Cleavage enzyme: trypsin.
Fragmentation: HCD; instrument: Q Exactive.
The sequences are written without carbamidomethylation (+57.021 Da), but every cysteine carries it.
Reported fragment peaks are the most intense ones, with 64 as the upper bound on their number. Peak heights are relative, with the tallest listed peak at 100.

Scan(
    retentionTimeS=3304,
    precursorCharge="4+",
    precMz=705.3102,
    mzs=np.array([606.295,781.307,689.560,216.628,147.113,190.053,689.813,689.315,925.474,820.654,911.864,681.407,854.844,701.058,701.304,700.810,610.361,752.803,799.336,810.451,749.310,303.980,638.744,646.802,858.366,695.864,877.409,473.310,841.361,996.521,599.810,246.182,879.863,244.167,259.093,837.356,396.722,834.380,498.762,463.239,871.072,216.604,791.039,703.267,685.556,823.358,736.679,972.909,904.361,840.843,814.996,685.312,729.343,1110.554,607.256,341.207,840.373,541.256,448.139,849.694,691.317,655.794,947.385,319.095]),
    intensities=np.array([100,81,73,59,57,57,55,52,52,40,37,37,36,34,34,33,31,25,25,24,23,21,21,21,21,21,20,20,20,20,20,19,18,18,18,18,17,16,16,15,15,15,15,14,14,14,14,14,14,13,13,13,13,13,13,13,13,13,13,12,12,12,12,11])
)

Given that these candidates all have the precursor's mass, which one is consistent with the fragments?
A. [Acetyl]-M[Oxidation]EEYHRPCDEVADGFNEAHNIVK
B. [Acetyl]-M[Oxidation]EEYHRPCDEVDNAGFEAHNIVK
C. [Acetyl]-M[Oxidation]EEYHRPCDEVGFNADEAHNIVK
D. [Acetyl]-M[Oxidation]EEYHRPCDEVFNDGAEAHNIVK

C fits best. Ion types: b and y; matched: 18 for A, 18 for B, 27 for C and 18 for D.

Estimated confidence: near certain, 99%
Identified fragments:
- b12++, 781.307
- parent-CH4SO++++ M+1, 689.560
- y1, 147.113
- b1, 190.053
- parent-CH4SO++++ M+2, 689.813
- parent-CH4SO++++, 689.315
- y8, 925.474
- b20+++, 820.654
- b14++, 911.864
- y6, 681.407
- b13++, 854.844
- parent-NH3++++, 701.058
- parent-NH3++++ M+1, 701.304
- parent-H2O++++, 700.810
- y5, 610.361
- b11++, 752.803
- y7, 810.451
- b9++, 638.744
- b21+++, 858.366
- y4, 473.310
- y9, 996.521
- y2, 246.182
- internal-EE, 259.093
- y7-H2O++, 396.722
- y9++, 498.762
- y8++, 463.239
- y20+++, 791.039
- b10++, 703.267
- y19+++, 736.679
- b6, 904.361
- y10, 1110.554
- y6++, 341.207
- b3, 448.139
- b15++, 947.385
- b2, 319.095